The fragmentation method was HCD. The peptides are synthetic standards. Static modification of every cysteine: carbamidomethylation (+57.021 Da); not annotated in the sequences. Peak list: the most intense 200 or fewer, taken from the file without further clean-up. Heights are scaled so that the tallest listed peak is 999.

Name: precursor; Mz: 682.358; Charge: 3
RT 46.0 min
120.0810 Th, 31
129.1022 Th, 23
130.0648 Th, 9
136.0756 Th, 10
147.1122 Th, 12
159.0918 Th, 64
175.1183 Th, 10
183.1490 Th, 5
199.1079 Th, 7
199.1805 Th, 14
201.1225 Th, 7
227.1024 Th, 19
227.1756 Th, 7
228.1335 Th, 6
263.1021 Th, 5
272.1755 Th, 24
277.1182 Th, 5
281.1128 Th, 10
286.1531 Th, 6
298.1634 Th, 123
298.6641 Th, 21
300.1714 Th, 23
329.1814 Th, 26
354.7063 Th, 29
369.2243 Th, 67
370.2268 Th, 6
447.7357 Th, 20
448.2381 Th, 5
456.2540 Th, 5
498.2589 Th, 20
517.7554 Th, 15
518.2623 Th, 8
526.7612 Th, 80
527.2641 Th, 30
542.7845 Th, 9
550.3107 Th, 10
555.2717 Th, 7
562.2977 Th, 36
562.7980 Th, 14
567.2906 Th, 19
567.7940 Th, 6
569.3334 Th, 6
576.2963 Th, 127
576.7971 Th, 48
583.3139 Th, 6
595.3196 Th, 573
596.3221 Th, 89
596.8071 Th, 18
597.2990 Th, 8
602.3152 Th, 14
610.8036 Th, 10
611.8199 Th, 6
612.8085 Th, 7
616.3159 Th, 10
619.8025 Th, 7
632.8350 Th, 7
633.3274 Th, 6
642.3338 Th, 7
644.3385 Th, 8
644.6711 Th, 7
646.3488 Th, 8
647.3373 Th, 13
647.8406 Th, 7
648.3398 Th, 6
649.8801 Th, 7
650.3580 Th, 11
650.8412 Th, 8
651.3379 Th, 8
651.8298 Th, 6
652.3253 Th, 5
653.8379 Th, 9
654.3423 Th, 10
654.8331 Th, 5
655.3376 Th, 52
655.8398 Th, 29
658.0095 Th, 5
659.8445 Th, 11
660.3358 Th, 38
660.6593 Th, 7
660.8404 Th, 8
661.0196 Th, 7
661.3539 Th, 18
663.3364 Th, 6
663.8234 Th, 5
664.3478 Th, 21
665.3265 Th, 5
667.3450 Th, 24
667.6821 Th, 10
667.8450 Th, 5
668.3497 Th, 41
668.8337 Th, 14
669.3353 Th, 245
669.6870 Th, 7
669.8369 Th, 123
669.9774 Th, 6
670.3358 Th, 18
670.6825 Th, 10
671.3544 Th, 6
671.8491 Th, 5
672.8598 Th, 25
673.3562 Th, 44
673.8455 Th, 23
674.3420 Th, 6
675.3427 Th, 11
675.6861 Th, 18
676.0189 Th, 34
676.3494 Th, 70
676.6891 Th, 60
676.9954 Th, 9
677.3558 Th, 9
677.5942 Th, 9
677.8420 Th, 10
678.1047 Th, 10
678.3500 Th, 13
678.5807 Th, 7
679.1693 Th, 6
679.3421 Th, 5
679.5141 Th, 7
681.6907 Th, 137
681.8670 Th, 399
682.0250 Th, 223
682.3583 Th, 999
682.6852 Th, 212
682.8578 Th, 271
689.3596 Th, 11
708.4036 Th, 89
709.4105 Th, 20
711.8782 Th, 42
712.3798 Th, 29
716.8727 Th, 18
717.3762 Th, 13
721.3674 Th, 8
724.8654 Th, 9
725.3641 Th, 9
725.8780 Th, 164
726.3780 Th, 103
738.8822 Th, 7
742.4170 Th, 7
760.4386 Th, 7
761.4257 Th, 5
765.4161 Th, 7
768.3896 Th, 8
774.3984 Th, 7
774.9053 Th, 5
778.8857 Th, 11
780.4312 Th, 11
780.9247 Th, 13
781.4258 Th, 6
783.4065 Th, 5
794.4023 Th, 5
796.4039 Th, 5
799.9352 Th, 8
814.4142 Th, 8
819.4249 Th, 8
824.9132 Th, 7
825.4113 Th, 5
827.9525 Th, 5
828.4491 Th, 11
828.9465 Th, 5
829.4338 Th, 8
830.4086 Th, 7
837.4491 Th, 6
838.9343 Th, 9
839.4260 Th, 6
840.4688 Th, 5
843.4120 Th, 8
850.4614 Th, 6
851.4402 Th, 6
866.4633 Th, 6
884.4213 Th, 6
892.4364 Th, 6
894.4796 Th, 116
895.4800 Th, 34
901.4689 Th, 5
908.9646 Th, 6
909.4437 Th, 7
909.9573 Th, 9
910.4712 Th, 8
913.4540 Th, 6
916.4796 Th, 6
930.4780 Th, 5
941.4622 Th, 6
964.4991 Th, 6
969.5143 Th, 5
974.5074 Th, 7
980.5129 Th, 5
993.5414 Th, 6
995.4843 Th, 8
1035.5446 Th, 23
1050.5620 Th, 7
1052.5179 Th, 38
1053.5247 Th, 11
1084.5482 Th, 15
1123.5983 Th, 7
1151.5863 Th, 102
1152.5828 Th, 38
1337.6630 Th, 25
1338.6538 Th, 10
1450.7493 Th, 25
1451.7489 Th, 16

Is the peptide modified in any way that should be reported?
No, nothing to report.

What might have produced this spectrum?
PWRDLPETGVWLPEPPR (prob. 99%)

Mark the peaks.
175.1183 y1, 272.1755 y2, 369.2243 y3, 498.2589 y4, 595.3196 y5, 298.1634 y5(2+), 708.4036 y6, 354.7063 y6(2+), 894.4796 y7, 993.5414 y8, 1050.5620 y9, 689.3596 y12(2+), 974.5074 y16(2+), 555.2717 b4, 668.3497 b5, 995.4843 b8, 1052.5179 b9, 526.7612 b9(2+), 1151.5863 b10, 576.2963 b10(2+), 1337.6630 b11, 669.3353 b11(2+), 1450.7493 b12, 725.8780 b12(2+), 774.3984 b13(2+), 838.9343 b14(2+), 794.4023 y14-H2O(2+), 517.7554 b9-H2O(2+), 567.2906 b10-H2O(2+), 660.3358 b11-H2O(2+), 716.8727 b12-H2O(2+), 830.4086 b14-NH3(2+), 676.3494 p-H2O(3+), 682.3583 p(3+), 199.1079 internal-PE-CO, 227.1024 internal-PE, 286.1531 internal-VW, 300.1714 internal-WL, 159.0918 imm(W), 298.6641 y5(2+) isotope, 370.2268 y3 isotope, 527.2641 b9(2+) isotope, 567.7940 b10-H2O(2+) isotope, 576.7971 b10(2+) isotope, 596.3221 y5 isotope, 660.8404 b11-H2O(2+) isotope, 669.8369 b11(2+) isotope, 670.3358 b11(2+) 2nd isotope, 676.6891 p-H2O(3+) isotope, 709.4105 y6 isotope, 717.3762 b12-H2O(2+) isotope, 726.3780 b12(2+) isotope, 774.9053 b13(2+) isotope, 895.4800 y7 isotope, 1053.5247 b9 isotope, 1152.5828 b10 isotope, 1451.7489 b12 isotope